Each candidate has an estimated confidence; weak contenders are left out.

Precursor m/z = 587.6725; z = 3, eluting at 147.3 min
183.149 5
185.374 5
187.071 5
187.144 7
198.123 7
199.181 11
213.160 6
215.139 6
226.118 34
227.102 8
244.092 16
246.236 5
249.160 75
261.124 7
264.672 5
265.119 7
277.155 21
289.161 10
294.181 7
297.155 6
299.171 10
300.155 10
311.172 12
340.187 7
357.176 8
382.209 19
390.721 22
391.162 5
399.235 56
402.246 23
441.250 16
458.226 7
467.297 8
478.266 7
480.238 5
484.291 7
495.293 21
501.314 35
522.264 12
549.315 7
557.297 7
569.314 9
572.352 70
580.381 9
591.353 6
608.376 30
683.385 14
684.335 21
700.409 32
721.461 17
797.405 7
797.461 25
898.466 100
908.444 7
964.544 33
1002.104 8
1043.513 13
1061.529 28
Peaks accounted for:
289.161	y2
402.246	y3
501.314	y4
572.352	y5
700.409	y6
797.461	y7
399.235	y7(2+)
495.293	b5
608.376	b6
721.461	b7
964.544	b10
484.291	y4-17
683.385	y6-17
390.721	y7-17(2+)
478.266	b5-17
591.353	b6-17
183.149	a2
467.297	a5
580.381	a6
198.123	internal PQ-28
213.160	internal VL
226.118	internal PQ
244.092	internal AGD
297.155	internal PQA
299.171	internal NAL
311.172	internal PVN
357.176	internal LAGD
382.209	internal PVNA
Top hit: IPVNALLAGDPQAVLNR
Est. probability: 0.99
Not ruled out: n/a
Modifications: none | Chemical formula: C78H133N23O23 | Calculated mass: 1759.9945 Da | Cleavages seen: 9 of 16 | From protein: o-succinylbenzoate synthase (menC, Q8KBE1) | Stretches of unproven order: I1-A5, A8-D10, N16-R17
Probable co-eluting peptide: IYTLDQFFK (2+), giving b2 277.155, y2 294.181, y3 441.250, y5 684.335, y7 898.466, y8 1061.529

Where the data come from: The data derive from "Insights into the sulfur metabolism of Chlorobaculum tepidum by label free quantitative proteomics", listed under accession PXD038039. The origin of the sample is Chlorobaculum tepidum TLS. Conditions of this sample: material: whole cell lysate; time: 40 hours post incubation. The proteins underwent trypsin digestion. Fragmentation used: HCD.